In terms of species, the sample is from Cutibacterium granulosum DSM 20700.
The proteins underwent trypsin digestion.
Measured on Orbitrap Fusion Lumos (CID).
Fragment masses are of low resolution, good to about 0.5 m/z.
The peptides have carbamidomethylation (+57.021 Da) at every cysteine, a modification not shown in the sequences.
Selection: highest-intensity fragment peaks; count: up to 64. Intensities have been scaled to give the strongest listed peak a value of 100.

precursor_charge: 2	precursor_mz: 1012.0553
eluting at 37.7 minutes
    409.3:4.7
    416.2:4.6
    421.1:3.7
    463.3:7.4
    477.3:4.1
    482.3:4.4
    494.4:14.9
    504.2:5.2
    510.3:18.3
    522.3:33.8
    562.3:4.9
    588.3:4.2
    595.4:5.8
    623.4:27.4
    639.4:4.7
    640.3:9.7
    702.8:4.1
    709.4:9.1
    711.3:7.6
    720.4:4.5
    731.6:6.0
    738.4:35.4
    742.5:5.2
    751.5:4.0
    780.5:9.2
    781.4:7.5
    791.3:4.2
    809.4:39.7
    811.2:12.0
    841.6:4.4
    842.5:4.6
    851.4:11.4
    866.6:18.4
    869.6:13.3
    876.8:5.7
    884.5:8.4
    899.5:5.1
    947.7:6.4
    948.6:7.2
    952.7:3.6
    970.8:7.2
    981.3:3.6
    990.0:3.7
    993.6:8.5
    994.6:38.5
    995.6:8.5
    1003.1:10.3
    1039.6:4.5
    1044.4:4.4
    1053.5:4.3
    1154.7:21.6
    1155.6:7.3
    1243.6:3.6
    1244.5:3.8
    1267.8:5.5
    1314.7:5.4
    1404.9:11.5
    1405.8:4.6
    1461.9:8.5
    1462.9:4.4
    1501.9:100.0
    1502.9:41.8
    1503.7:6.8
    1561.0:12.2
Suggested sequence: ISALHPHITTTAAFVSATGK - confident, 99%
Modifications: none; Precursor error: +3.1 ppm; Intensity explained: 55%; Backbone bonds with an ion: 9 of 19; From protein: Cobalamin biosynthesis protein CbiX (L860_04685, A0A9X5LUK5); Order not shown by the fragments: I1-H5, S16-K20
Peak identities:
463.3: y5
562.3: y6 +V
709.4: y7 +F
780.5: y8 +A
851.4: y9 +A
1154.7: y12 +TTT
1267.8: y13 +I
1404.9: y14 +H
1501.9: y15 +P
751.5: y15++
522.3: b5
869.6: b8 +PHI
1243.6: b12
1314.7: b13 +A
1461.9: b14 +F
1561.0: b15 +V
811.2: y16-H2O++
738.4: b7-H2O
494.4: a5
841.6: a8
1003.1: precursor-H2O++
1155.6: y12 isotope
1405.8: y14 isotope
1462.9: b14 isotope
1502.9: y15 isotope